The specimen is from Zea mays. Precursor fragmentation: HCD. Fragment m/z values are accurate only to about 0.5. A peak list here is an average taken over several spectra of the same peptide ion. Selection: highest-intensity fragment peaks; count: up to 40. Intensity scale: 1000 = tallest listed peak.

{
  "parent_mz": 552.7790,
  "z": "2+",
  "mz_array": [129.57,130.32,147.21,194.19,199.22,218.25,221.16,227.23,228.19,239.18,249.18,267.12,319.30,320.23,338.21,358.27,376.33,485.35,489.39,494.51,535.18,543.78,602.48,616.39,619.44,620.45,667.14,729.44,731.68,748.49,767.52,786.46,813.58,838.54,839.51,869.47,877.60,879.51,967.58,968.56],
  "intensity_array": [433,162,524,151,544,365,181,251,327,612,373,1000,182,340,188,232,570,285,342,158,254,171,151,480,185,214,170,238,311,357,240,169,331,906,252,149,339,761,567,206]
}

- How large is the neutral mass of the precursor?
  1103.543 Da, where the mass equals 2 times (m/z − 1.00728).

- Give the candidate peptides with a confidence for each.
  HEAFMIGTAK
Probability correct: 0.99
Competing matches: none

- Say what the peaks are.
  147.21 [y1] | 218.25 [y2] | 239.18 [a2] | 249.18 [b2-H2O] | 267.12 [b2] | 319.30 [y3] | 320.23 [b3-H2O] | 338.21 [b3] | 358.27 [y4-H2O] | 376.33 [y4] | 485.35 [b4] | 489.39 [y5] | 543.78 [prec-H2O^2+] | 602.48 [y6-H2O] | 616.39 [b5] | 620.45 [y6] | 729.44 [b6] | 767.52 [y7] | 786.46 [b7] | 838.54 [y8] | 839.51 [y8 13C] | 869.47 [b8-H2O] | 967.58 [y9] | 968.56 [y9 13C]